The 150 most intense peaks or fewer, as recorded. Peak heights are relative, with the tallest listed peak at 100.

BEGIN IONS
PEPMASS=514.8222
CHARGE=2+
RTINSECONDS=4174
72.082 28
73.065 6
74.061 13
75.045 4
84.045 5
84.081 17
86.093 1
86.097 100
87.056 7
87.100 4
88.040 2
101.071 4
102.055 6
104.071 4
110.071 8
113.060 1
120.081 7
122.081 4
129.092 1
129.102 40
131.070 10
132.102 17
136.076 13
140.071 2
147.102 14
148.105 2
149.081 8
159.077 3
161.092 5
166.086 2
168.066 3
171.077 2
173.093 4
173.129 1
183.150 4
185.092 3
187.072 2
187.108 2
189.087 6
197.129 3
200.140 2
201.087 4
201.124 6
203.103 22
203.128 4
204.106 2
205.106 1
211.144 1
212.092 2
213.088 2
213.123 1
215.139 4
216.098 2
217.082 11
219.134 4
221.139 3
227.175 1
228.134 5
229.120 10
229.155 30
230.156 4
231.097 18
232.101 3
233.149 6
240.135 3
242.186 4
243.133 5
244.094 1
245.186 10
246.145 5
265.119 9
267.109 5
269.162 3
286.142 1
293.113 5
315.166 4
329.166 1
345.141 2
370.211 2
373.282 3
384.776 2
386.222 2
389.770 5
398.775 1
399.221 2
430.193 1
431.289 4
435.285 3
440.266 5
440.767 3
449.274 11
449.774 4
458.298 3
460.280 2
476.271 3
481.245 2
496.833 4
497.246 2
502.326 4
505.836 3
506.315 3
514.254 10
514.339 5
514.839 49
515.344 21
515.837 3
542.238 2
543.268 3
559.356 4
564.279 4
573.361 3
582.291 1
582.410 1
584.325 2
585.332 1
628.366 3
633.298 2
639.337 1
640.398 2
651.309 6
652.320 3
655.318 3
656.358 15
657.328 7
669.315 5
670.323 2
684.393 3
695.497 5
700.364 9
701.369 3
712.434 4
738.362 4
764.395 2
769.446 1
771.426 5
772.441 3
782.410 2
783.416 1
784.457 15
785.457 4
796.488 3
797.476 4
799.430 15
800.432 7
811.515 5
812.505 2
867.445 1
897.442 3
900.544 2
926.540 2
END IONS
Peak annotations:
mz,ion
84.045,imm(E-H2O)
84.081,imm(K-NH3)
86.097,imm(L/I)
87.100,imm(L/I) M+1
88.040,imm(D)
102.055,imm(E)
132.102,y1
227.175,y2-H2O
240.135,b2-H2O
245.186,y2
286.142,int(GDI)
315.166,b3
373.282,y3
399.221,int(GDII)
430.193,b4
440.266,b8-H2O 2+
440.767,b8-H2O 2+ M+1
449.274,b8 2+
449.774,b8 2+ M+1
628.366,a6
639.337,b6-NH3
656.358,b6
784.457,b7
785.457,b7 M+1
900.544,y8
Peptide: KEGDIIKIL (prob. 99%)
Theoretical neutral mass: 1027.6277 Da
Precursor error: +2.0 ppm
Cleavages seen: 6 of 8
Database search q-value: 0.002
From protein: Proto-oncogene vav (VAV1, P15498)
Residues the ladder does not order: E2-G3

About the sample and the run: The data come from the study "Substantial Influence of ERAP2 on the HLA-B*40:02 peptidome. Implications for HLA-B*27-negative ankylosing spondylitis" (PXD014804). The sample is from Homo sapiens. Sample conditions: strain: HMy2.C1R transfected with HLA-B*40:02; material: B lymphoblastoid cells; extract: HLA class I-bound peptides (W6/32 immunoaffinity, acid elution). A protease was not used on the sample before the peptides were measured. Acquired on Q Exactive with HCD.